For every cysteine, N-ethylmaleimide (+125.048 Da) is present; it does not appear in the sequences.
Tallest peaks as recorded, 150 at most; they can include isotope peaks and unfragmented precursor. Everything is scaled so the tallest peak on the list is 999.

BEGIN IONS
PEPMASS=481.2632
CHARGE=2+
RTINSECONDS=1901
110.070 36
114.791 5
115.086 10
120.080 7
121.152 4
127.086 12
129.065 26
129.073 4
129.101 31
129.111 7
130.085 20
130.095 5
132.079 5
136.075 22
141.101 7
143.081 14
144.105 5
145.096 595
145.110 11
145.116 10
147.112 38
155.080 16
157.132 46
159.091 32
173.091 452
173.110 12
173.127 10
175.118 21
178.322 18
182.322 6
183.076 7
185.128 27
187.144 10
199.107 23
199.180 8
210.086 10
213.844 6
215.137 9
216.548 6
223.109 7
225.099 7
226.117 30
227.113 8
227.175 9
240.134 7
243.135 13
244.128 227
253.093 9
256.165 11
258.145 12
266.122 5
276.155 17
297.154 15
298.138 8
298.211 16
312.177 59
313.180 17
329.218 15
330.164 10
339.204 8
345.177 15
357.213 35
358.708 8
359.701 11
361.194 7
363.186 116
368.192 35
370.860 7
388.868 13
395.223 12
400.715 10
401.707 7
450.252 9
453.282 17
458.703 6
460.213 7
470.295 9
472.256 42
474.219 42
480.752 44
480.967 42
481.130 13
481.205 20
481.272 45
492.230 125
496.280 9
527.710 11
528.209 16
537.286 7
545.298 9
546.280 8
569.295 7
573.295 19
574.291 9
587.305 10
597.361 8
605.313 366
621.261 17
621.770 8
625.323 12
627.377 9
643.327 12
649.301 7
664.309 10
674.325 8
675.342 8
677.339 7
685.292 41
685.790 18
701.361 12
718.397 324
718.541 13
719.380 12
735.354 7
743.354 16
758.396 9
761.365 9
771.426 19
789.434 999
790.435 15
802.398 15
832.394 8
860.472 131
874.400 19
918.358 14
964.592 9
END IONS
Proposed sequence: TAALLESEK
P(correct): 99%
Elemental formula: C41H72N10O16
Theoretical neutral mass: 960.5128 Da
Cleavages seen: 8 of 8
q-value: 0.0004
Order not shown by the fragments: none
Labelled peaks:
ion	m/z
int(AA-CO)	115.086
y_1-H2O	129.101
y_1-NH3	130.085
int(AA)	143.081
a_2	145.096
y_1	147.112
b_2-H2O	155.080
int(AL-CO)	157.132
b_2	173.091
int(AL)	185.128
int(LL-CO)	199.180
int(LE-CO)	215.137
b_3-H2O	226.117
int(LL)	227.175
int(LE)	243.135
b_3	244.128
int(AAL)	256.165
y_2-H2O	258.145
y_2	276.155
int(ALL)	298.211
a_4	329.218
int(LES)	330.164
b_4-H2O	339.204
y_3-H2O	345.177
b_4	357.213
y_6 2+	359.701
y_3	363.186
y_7 2+	395.223
b_5	470.295
precursor-H2O 2+	472.256
y_4-H2O	474.219
y_4	492.230
y_5-H2O	587.305
y_5	605.313
y_6	718.397
y_7-H2O	771.426
y_7	789.434
y_7 isotope	790.435
y_8	860.472

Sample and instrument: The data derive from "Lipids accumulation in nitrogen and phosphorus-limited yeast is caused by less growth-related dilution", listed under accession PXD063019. Species listed for the study: Yarrowia lipolytica and Rhodotorula toruloides. Sample details: strain: IFO0880; material: cells; method: label-free data-dependent acquisition, Orbitrap Fusion Lumos. Digestion of the proteins employed trypsin. The technique used to fragment the peptides was HCD.